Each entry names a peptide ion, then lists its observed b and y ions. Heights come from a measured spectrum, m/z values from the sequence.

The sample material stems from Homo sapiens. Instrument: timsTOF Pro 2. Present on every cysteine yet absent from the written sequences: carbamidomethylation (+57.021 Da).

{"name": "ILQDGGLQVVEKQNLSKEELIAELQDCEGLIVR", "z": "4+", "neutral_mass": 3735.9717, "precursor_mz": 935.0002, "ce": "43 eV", "mz_array": [545.2715,1268.1869,1111.6050,274.1874,1089.5358,1203.6655,500.3555,355.2340,1168.1470,527.2824,701.8534,924.5149,825.4465,387.2714,961.4772,601.8135,470.2609,1055.0630,697.3879,846.4502,1152.6260,1324.7289,1202.6198,584.3038,861.9729,640.8641,686.4196,1331.6624,557.3770,1446.2716,1402.6995,666.3348], "intensity_array": [100,95,84,84,68,67,64,61,61,55,54,52,52,51,50,48,44,44,44,40,38,38,34,33,33,27,27,24,22,16,13,12], "ion": ["y9²⁺","b23²⁺","b20²⁺","y2","y9","b22²⁺","y4","b3","b21²⁺","b5","y12²⁺","b9","b8","y3","y8","y10²⁺","b4","b19²⁺","b7","y7","b11","b24²⁺","y10","b6","b16²⁺","b12²⁺","y6","y11","y5","b26²⁺","y12","y11²⁺"]}

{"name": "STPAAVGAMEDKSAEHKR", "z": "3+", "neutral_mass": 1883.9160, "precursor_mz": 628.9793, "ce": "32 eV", "mz_array": [764.8805,364.1959,800.3990,679.8277,623.2926,848.9254,485.7569,651.3170,729.3619,428.2140,727.3846,1358.6481,640.3525,440.2728,855.4796,1099.5491,1230.5896,1457.7166,615.7984,527.2824], "intensity_array": [100,65,63,62,58,53,52,48,42,41,39,37,37,36,33,27,22,21,14,11], "ion": ["y14²⁺","y6²⁺","y15²⁺","y12²⁺","b13²⁺","y16²⁺","y8²⁺","y11²⁺","y13²⁺","b5","y6","y12","y5","y3","y7","y9","y10","y13","y10²⁺","b6"]}

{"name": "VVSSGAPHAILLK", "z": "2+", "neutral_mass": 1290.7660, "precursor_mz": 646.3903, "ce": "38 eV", "mz_array": [1093.6365,373.2082,501.2667,373.2809,486.3650,1006.6044,919.4996,1145.6677,862.5509,557.4021,1032.5836,1192.7048,791.5138,919.5724,806.4155,694.4610], "intensity_array": [100,88,84,80,71,61,54,54,49,48,44,37,35,31,29,10], "ion": ["y11","b4","b6","y3","y4","y10","b10","b12","y8","y5","b11","y12","y7","y9","b9","y6"]}

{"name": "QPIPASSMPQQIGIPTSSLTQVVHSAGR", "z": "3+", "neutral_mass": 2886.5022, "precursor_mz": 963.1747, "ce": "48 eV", "mz_array": [805.4365,621.3335,909.4499,1191.1157,527.2685,725.4053,477.7594,720.3837,812.3971,1038.5635,1328.6918,1226.6343,926.0078,1037.5084,1275.1606,226.1186,339.2027,853.4639,390.2096,1241.6597,626.3369,1154.6277,1335.6726,1609.8656,1067.5956,1448.7566,1165.5670,1342.7074,1439.7601,954.5115], "intensity_array": [100,92,82,74,64,64,64,63,61,60,57,52,51,49,49,47,45,39,37,36,34,34,31,30,29,29,27,23,23,20], "ion": ["y16²⁺","y12²⁺","b9","y23²⁺","y5","y7","y9²⁺","y14²⁺","b8","y20²⁺","b26²⁺","y24²⁺","y18²⁺","b10","y25²⁺","b2","b3","y8","y4","y12","y6","y11","b13","y16","y10","b14","b11","y13","y14","y9"]}

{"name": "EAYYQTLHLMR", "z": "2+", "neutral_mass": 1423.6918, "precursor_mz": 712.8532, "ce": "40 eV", "mz_array": [898.4927,364.1503,419.2435,770.4341,655.2722,306.1594,556.3024,1006.4629,1061.5560,1119.5470,1224.6194,669.3865,869.4040], "intensity_array": [100,93,78,62,53,52,47,44,42,27,24,15,6], "ion": ["y7","b3","y3","y6","b5","y2","y4","b8","y8","b9","y9","y5","b7"]}

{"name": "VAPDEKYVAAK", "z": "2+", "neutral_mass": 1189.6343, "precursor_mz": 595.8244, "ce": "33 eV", "mz_array": [1020.5360,1091.5731,803.3934,923.4833,808.4564,679.4138,551.3188,902.4618], "intensity_array": [100,96,76,47,44,41,37,9], "ion": ["y9","y10","b7","y8","y7","y6","y5","b8"]}

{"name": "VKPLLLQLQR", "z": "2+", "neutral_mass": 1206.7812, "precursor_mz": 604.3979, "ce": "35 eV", "mz_array": [657.4042,544.3202,980.6251,770.4883,883.5724], "intensity_array": [100,91,67,66,63], "ion": ["y5","y4","y8","y6","y7"]}

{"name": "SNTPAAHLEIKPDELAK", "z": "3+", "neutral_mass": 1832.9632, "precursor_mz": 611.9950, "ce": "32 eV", "mz_array": [766.4276,672.3563,202.0822,400.7292,717.9012,336.6818,575.3035,752.3755,303.1299,913.5353,679.3158,1042.5779,844.4361,460.2766,816.9514,646.8641,682.3826,873.9729,1034.5265,800.4512,1292.7208,1155.6620], "intensity_array": [100,72,68,42,41,39,38,38,37,36,36,34,32,31,30,30,28,27,25,18,17,4], "ion": ["y14²⁺","y6","b2","y7²⁺","y13²⁺","y6²⁺","y5","b14²⁺","b3","y8","b7","y9","b16²⁺","y4","y15²⁺","y11²⁺","y12²⁺","y16²⁺","b10","y7","y11","y10"]}

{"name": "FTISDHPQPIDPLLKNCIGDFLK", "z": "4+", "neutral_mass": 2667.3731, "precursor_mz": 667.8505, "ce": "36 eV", "mz_array": [692.3978,463.7220,547.7868,709.3972,1154.0938,449.2395,604.3288,1110.5778,1131.5648,852.4284,871.9791,966.4713,926.4366,407.2653,579.3137,701.3253,1094.5663,1207.6504], "intensity_array": [100,83,67,55,52,44,40,38,38,35,35,25,21,20,18,17,12,9], "ion": ["y6","b8²⁺","y9²⁺","y12²⁺","y20²⁺","b4","y10²⁺","y19²⁺","b20²⁺","y7","y15²⁺","y8","b8","y3","y5","b6","y9","y10"]}